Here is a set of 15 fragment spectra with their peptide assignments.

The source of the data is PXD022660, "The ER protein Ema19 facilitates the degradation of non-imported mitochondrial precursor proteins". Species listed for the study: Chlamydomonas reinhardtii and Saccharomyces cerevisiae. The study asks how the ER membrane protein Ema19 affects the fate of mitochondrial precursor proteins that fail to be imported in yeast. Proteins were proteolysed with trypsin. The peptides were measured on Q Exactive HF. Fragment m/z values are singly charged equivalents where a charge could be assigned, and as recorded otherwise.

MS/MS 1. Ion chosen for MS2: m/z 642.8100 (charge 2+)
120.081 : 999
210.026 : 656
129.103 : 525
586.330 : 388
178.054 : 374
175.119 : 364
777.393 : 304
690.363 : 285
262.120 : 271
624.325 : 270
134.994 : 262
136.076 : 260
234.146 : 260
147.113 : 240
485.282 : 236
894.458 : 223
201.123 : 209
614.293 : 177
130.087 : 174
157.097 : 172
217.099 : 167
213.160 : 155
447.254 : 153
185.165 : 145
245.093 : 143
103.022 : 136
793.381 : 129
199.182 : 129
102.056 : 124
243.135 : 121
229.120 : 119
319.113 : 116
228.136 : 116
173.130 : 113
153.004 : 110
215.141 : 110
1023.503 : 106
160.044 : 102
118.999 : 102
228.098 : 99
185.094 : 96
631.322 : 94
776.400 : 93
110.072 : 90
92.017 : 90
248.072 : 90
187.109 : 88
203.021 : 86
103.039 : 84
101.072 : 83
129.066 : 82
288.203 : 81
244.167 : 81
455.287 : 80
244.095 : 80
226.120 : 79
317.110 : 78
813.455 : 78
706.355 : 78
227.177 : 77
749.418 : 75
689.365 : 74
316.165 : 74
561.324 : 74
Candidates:
1. FNEGFEDLVSK | 99%
Ions assigned: 102.056 = Imm-E, 120.081 = Imm-F, 129.103 = y1-H2O, 130.087 = y1-NH3, 147.113 = y1, 234.146 = y2, 245.093 = b2-NH3, 262.120 = b2, 561.324 = y5, 690.363 = y6, 894.458 = y8, 1023.503 = y9

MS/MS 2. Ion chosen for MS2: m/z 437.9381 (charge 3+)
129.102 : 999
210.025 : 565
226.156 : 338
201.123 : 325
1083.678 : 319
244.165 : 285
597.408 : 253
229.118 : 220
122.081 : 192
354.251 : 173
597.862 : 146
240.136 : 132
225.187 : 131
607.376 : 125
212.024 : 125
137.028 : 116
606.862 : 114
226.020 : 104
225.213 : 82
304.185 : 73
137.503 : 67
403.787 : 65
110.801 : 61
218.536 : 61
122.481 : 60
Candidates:
1. VEKTEKPKKPK | 90%
Ions assigned: 129.102 = y1-H2O, 201.123 = a2, 226.156 = y2-H2O, 229.118 = b2, 244.165 = y2, 354.251 = y3-H2O, 597.408 = y5, 597.862 = y10-H2O²⁺, 606.862 = y10²⁺, 1083.678 = y9

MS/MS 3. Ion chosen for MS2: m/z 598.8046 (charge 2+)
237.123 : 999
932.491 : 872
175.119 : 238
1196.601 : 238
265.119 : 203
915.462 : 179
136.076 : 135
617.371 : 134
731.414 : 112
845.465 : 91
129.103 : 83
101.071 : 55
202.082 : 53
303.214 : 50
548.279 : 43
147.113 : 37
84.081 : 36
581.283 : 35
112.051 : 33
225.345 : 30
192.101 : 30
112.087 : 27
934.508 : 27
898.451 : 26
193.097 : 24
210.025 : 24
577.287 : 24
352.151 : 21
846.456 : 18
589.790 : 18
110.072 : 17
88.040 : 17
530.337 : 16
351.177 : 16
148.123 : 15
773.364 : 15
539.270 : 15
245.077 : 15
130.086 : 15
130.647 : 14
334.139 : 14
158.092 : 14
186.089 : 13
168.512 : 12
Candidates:
1. TYSNNSNLKR | 99%
Ions assigned: 84.081 = Imm-K-NH3, 112.087 = Imm-R-NH3, 136.076 = Imm-Y, 158.092 = y1-NH3, 175.119 = y1, 202.082 = internal SN, 237.123 = a2, 265.119 = b2, 303.214 = y2, 334.139 = b3-H2O, 352.151 = b3, 530.337 = y4, 539.270 = y9-H2O²⁺, 548.279 = y9²⁺, 589.790 = parent-H2O²⁺, 617.371 = y5, 731.414 = y6, 845.465 = y7, 915.462 = y8-NH3, 932.491 = y8, 1196.601 = parent

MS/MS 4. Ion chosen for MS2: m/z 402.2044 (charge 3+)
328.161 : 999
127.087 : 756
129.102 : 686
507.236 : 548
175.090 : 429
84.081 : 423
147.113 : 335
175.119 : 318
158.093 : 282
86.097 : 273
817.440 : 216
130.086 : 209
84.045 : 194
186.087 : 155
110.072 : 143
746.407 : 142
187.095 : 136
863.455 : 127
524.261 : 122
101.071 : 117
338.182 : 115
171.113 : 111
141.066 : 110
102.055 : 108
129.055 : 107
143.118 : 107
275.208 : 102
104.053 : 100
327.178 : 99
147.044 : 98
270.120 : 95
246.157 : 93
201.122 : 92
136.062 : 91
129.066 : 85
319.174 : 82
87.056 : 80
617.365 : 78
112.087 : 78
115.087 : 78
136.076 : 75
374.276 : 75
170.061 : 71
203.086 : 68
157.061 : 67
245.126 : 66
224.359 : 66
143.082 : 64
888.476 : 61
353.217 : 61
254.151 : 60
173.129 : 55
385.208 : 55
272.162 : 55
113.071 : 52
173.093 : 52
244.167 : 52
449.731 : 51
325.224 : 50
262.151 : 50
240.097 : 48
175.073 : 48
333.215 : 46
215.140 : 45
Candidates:
1. AMNAAENEVKK | 99%
Ions assigned: 84.045 = Imm-E-H2O, 84.081 = Imm-K-NH3, 87.056 = Imm-N, 102.055 = Imm-E, 104.053 = Imm-M, 129.102 = y1-H2O, 130.086 = y1-NH3, 147.113 = y1, 175.090 = a2, 203.086 = b2, 275.208 = y2, 374.276 = y3, 617.365 = y5, 746.407 = y6, 817.440 = y7, 888.476 = y8

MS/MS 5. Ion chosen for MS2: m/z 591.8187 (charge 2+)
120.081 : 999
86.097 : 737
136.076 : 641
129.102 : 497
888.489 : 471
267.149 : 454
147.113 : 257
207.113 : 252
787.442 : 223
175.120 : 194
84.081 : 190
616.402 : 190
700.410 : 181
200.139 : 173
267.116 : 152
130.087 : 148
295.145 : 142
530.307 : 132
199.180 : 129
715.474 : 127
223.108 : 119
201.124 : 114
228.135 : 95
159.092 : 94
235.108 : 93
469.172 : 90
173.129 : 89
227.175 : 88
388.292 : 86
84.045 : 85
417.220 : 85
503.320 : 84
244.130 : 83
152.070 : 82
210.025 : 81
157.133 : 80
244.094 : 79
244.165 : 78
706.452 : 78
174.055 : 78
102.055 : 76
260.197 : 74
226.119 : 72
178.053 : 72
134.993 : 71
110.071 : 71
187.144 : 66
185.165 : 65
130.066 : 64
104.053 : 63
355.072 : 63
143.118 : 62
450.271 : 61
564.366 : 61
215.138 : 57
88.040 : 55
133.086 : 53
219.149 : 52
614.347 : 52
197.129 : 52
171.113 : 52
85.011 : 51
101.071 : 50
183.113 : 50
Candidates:
1. FFTSGLLQNR | 99%
Ions assigned: 84.045 = Imm-Q-NH3, 86.097 = Imm-L/I, 101.071 = Imm-Q, 120.081 = Imm-F, 175.120 = y1, 267.149 = a2, 295.145 = b2, 417.220 = y3, 530.307 = y4, 700.410 = y6, 787.442 = y7, 888.489 = y8

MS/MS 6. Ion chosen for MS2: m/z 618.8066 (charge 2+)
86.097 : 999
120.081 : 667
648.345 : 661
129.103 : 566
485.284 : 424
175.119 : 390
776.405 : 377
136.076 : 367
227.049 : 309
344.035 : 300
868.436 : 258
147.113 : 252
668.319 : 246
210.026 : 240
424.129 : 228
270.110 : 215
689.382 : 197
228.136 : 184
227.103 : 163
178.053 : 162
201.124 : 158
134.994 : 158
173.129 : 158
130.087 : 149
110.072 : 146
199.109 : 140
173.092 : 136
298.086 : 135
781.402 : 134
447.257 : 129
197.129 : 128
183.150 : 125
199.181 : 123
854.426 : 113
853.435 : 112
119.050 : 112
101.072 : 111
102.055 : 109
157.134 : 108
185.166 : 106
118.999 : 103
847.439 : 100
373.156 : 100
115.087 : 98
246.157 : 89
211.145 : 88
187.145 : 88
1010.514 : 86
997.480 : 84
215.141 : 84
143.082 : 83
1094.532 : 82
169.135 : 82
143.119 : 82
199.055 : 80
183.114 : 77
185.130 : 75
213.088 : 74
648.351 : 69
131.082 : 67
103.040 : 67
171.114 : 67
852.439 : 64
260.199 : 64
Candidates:
1. AAPESIFSC(+57.02)VR | 99%
Ions assigned: 86.097 = Imm-L/I, 102.055 = Imm-E, 115.087 = a2, 120.081 = Imm-F, 143.082 = b2, 175.119 = y1, 668.319 = y5, 781.402 = y6, 868.436 = y7, 997.480 = y8, 1094.532 = y9

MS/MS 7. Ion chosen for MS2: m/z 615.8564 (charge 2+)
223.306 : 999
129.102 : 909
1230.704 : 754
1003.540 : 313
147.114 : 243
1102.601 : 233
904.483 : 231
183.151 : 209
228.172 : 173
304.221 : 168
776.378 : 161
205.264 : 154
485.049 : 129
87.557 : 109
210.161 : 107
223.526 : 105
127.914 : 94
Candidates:
1. KVVKEQTEAAK | 99%
Ions assigned: 129.102 = y1-H2O, 147.114 = y1, 210.161 = b2-H2O, 228.172 = b2, 776.378 = y7, 904.483 = y8, 1003.540 = y9, 1102.601 = y10, 1230.704 = parent

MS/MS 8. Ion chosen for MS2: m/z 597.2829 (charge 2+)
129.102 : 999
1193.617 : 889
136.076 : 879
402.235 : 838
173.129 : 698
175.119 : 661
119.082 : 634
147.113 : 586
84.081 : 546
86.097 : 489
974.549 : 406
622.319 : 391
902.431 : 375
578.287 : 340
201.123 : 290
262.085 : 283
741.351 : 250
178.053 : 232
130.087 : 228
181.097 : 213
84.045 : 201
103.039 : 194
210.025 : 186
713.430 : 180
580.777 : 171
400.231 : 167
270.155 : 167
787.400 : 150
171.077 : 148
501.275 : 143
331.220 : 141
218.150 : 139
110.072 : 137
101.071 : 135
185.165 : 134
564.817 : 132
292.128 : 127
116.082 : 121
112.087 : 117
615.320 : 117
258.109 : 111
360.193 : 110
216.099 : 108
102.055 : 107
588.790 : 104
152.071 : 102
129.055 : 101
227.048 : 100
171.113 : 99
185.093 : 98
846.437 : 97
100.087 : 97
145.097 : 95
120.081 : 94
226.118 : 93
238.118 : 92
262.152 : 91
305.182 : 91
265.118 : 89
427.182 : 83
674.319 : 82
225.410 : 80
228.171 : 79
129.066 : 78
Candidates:
1. YQDLQENQR | 95%
Ions assigned: 84.045 = Imm-E-H2O, 86.097 = Imm-L/I, 101.071 = Imm-Q, 102.055 = Imm-E, 112.087 = Imm-R-NH3, 136.076 = Imm-Y, 175.119 = y1, 265.118 = y4-NH3²⁺, 292.128 = b2, 674.319 = y5, 787.400 = y6, 902.431 = y7

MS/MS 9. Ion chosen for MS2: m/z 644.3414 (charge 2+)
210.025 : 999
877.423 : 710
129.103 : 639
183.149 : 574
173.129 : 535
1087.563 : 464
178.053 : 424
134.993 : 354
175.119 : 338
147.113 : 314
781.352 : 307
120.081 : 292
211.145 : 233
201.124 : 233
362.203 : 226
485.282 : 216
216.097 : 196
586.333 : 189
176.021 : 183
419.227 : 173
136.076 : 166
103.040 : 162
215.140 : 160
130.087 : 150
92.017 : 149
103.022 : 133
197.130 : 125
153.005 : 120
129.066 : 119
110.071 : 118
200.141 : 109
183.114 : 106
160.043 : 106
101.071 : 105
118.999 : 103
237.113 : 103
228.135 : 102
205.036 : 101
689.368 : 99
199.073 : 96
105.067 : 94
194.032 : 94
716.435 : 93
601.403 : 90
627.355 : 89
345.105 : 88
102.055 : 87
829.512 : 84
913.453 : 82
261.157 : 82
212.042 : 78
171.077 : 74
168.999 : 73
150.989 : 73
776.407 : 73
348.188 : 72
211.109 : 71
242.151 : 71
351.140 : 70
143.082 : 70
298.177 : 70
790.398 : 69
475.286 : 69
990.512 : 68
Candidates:
1. SLPISEIEASNK | 99%
Ions assigned: 102.055 = Imm-E, 129.103 = y1-H2O, 130.087 = y1-NH3, 147.113 = y1, 173.129 = a2, 183.114 = b2-H2O, 201.124 = b2, 261.157 = y2, 298.177 = b3, 348.188 = y3, 419.227 = y4, 790.398 = y7, 877.423 = y8, 990.512 = y9, 1087.563 = y10

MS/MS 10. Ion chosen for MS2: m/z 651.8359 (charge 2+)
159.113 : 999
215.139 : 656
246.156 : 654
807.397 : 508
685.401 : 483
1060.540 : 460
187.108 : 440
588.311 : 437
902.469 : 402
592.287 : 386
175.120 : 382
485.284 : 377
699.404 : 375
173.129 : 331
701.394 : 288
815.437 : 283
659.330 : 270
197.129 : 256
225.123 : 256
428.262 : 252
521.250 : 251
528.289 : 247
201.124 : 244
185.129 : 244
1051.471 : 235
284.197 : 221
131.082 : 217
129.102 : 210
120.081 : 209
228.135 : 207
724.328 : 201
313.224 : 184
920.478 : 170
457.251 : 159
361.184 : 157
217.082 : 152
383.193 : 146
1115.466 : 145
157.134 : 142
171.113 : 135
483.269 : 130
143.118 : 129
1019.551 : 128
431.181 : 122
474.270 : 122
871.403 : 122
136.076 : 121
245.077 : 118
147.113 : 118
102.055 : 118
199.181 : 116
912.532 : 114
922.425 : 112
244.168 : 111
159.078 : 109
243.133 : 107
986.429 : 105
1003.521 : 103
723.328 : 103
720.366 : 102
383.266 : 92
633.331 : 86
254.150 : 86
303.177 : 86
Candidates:
1. ELGTSNLNLDAR | 99%
Ions assigned: 102.055 = a1, 175.120 = y1, 215.139 = a2, 225.123 = b2-H2O, 243.133 = b2, 246.156 = y2, 361.184 = y3, 383.193 = b4-H2O, 474.270 = y4, 588.311 = y5, 701.394 = y6, 815.437 = y7, 902.469 = y8, 1003.521 = y9, 1060.540 = y10

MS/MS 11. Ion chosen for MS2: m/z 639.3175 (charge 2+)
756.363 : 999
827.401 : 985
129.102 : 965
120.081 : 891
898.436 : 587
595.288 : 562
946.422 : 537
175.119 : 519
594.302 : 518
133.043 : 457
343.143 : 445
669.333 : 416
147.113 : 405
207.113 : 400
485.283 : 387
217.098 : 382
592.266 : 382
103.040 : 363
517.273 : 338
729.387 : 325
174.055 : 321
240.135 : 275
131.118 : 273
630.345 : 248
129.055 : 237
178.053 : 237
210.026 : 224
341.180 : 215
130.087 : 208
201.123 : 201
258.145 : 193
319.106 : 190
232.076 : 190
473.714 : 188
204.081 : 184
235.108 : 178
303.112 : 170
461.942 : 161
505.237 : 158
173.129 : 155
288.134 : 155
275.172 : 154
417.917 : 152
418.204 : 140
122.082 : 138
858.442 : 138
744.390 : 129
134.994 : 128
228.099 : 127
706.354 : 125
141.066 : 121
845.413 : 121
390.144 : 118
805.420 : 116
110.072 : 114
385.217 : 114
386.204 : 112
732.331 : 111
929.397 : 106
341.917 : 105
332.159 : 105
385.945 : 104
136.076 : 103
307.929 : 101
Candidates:
1. FSANNNLNQQK | 99%
Ions assigned: 120.081 = Imm-F, 129.102 = y1-H2O, 130.087 = y1-NH3, 147.113 = y1, 207.113 = a2, 217.098 = b2-H2O, 235.108 = b2, 258.145 = y2-NH3, 275.172 = y2, 288.134 = b3-H2O, 385.217 = y3-H2O, 386.204 = y3-NH3, 517.273 = y4, 858.442 = y7

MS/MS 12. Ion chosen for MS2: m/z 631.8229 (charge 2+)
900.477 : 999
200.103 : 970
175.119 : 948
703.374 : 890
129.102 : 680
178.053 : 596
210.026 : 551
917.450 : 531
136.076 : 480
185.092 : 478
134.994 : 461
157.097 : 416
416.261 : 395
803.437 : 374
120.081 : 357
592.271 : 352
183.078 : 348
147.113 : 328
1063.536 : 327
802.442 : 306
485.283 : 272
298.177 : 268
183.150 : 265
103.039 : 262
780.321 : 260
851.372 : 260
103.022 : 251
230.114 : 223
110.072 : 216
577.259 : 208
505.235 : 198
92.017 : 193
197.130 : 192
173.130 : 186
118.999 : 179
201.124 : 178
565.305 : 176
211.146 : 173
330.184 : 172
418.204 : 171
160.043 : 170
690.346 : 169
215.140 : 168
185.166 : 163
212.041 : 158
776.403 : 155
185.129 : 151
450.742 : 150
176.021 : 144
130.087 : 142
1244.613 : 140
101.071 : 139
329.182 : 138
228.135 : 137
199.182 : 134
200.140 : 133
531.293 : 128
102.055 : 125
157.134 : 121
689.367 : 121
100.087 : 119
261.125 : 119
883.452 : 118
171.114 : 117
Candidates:
1. AQYPLLSDAER | 99%
Ions assigned: 101.071 = Imm-Q, 102.055 = Imm-E, 136.076 = Imm-Y, 175.119 = y1, 183.078 = b2-NH3, 200.103 = b2, 450.742 = y8²⁺, 577.259 = y5, 690.346 = y6, 803.437 = y7, 883.452 = y8-NH3, 900.477 = y8, 1063.536 = y9

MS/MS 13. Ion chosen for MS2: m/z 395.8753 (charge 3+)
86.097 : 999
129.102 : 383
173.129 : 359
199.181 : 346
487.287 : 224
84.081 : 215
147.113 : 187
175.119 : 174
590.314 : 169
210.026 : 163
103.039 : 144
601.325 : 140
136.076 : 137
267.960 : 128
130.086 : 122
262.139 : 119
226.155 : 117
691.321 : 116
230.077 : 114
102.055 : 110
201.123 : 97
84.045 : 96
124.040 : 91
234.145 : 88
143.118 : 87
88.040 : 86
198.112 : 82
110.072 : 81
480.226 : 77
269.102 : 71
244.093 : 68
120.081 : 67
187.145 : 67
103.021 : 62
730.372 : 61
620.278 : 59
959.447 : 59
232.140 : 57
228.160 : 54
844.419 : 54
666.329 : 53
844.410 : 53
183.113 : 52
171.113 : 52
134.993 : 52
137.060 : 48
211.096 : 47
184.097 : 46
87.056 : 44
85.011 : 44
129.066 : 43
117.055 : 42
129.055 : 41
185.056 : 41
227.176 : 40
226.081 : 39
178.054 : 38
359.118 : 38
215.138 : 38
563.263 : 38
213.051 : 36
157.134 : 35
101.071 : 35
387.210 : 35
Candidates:
1. LLDNENPKDK | 99%
Ions assigned: 84.045 = Imm-E-H2O, 84.081 = Imm-K-NH3, 86.097 = Imm-L/I, 87.056 = Imm-N, 88.040 = Imm-D, 102.055 = Imm-E, 129.102 = y1-H2O, 130.086 = y1-NH3, 147.113 = y1, 199.181 = a2, 227.176 = b2, 262.139 = y2, 359.118 = internal DNE, 480.226 = y8²⁺, 487.287 = y4, 601.325 = y5, 730.372 = y6, 844.419 = y7, 959.447 = y8

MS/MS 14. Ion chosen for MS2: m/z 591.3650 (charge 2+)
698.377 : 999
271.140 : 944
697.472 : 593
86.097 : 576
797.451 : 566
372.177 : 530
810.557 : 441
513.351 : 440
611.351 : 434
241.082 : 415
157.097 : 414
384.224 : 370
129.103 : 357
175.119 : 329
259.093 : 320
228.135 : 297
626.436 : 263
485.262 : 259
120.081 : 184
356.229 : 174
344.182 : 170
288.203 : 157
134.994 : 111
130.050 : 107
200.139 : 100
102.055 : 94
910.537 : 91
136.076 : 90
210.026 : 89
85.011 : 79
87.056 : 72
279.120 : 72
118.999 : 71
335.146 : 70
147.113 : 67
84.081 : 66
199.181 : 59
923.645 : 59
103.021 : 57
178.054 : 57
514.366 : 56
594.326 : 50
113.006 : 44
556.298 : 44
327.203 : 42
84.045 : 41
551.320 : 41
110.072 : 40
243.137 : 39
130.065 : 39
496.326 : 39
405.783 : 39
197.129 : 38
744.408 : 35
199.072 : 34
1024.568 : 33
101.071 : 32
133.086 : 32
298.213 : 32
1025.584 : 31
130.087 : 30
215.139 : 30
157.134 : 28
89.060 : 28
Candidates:
1. (+42.01)-SELLAIPLKR | 98%
Ions assigned: 84.045 = Imm-E-H2O, 84.081 = Imm-K-NH3, 86.097 = Imm-L/I, 102.055 = a1, 130.050 = b1, 175.119 = y1, 241.082 = b2-H2O, 259.093 = b2, 298.213 = internal LLA, 344.182 = a3, 372.177 = b3, 405.783 = y7²⁺, 485.262 = b4, 496.326 = y4-NH3, 513.351 = y4, 556.298 = b5, 626.436 = y5, 697.472 = y6, 810.557 = y7, 923.645 = y8

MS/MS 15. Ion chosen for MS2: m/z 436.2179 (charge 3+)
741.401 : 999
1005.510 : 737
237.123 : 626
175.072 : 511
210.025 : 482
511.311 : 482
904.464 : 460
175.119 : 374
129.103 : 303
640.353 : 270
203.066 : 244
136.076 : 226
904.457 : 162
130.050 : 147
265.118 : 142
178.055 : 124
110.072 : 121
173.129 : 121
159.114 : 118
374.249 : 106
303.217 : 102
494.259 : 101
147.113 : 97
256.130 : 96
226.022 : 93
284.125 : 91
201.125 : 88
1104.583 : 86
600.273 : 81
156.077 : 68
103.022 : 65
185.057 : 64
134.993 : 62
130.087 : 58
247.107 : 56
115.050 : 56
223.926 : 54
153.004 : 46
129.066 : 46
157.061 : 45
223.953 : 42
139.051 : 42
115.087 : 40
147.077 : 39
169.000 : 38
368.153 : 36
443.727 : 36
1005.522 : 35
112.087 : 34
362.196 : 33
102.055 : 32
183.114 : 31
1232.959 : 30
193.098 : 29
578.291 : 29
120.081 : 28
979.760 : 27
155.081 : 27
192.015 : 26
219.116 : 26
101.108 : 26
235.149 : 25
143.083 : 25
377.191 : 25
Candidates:
1. DSVTYTEHAKR | 99%
Ions assigned: 101.108 = Imm-K, 102.055 = Imm-E, 110.072 = Imm-H, 112.087 = Imm-R-NH3, 136.076 = Imm-Y, 173.129 = internal VT-CO, 175.072 = a2, 175.119 = y1, 183.114 = internal VT-H2O, 185.057 = b2-H2O, 201.125 = internal VT, 203.066 = b2, 237.123 = internal TY-CO, 247.107 = internal TY-H2O, 265.118 = internal TY, 284.125 = b3-H2O, 303.217 = y2, 362.196 = y6-H2O²⁺, 374.249 = y3, 443.727 = y7-H2O²⁺, 494.259 = y8-H2O²⁺, 511.311 = y4, 640.353 = y5, 741.401 = y6, 904.464 = y7, 1005.510 = y8, 1104.583 = y9